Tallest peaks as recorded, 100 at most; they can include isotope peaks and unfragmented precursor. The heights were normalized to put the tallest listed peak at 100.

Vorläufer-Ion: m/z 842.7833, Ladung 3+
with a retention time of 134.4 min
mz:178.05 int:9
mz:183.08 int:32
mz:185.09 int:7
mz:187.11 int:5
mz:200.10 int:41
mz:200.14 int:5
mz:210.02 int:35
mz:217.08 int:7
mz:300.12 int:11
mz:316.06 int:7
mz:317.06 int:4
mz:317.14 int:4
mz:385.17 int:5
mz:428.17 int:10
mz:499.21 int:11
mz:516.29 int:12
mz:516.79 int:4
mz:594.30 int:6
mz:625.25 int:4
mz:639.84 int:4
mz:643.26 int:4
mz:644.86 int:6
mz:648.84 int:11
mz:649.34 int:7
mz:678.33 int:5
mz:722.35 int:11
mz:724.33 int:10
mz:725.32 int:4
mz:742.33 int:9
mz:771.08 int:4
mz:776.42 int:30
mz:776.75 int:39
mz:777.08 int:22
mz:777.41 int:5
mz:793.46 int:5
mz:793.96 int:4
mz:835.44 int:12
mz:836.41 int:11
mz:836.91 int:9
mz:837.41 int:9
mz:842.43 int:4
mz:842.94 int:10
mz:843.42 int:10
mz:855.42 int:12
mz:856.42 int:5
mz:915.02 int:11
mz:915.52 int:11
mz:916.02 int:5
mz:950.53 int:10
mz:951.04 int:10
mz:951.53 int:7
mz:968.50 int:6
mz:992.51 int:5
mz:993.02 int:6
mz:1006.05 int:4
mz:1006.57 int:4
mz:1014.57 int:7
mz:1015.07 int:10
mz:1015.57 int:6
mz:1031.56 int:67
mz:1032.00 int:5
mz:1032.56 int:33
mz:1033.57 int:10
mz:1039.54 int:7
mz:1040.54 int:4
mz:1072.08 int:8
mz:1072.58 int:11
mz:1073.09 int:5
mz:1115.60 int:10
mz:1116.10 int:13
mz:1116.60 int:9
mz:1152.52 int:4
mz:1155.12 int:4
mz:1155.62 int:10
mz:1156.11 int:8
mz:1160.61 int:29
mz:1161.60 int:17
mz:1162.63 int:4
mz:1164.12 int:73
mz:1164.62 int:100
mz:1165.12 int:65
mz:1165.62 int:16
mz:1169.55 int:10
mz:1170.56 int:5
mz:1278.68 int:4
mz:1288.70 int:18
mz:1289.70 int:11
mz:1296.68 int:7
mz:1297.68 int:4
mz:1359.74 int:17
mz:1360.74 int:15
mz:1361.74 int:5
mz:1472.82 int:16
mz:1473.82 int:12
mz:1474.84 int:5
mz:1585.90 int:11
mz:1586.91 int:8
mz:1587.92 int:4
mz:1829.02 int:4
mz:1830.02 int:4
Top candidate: AQPSDQAGSVILAKEPVLQANFSR
Certainty: very strong
Molecular formula: C110H180N32O36 | Calculated mass: 2525.3238 Da | Mass error: +1.7 ppm | Explained intensity: 77% | Cleavages seen: 15 of 23 | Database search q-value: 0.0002
Fragment assignments: 1164.62 y22 2+ iso1, 1164.12 y22 2+, 1031.56 y9, 1165.12 y22 2+ iso2, 200.10 b2, 776.75 y22 3+ iso1, 1032.56 y9 iso1, 183.08 b2-NH3, 776.42 y22 3+, 1160.61 y10, 777.08 y22 3+ iso2, 1288.70 y11, 1359.74 y12, 1161.60 y10 iso1, 1165.62 y22 2+ iso3, 1472.82 y13, 1360.74 y12 iso1, 1116.10 y21 2+ iso1, 835.44 y7, 516.29 y9 2+, 1473.82 y13 iso1, 915.52 y17 2+ iso1, 915.02 y17 2+, 1585.90 y14, 1072.58 y20 2+ iso1, 722.35 y6, 1289.70 y11 iso1, 499.21 b5, 300.12 int. PSD, 1015.07 y19 2+ iso1, 1155.62 y22-NH3 2+, 951.04 y18 2+ iso1, 1033.57 y9 iso2, 950.53 y18 2+, 1115.60 y21 2+, 1116.60 y21 2+ iso2, 1156.11 y22-NH3 2+ iso1, 1586.91 y14 iso1, 1072.08 y20 2+, 1014.57 y19 2+, 185.09 int. PS, 951.53 y18 2+ iso2, 1015.57 y19 2+ iso2, 644.86 y11 2+, 594.30 y5, 200.14 int. AK, 1073.09 y20 2+ iso2, 777.41 y22 3+ iso3, 1361.74 y12 iso2, 187.11 int. SV, 793.46 y14 2+, 916.02 y17 2+ iso2, 1155.12 y22-H2O 2+, 1587.92 y14 iso2, 1006.05 y19-NH3 2+, 793.96 y14 2+ iso1, 1829.02 y17, 516.79 y9 2+ iso1, 1830.02 y17 iso1

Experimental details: The sample was obtained from Nicotiana benthamiana. The sample: material: leaves; extract: immunoprecipitation. The enzyme used for digestion was trypsin. Acquisition was done on Q Exactive.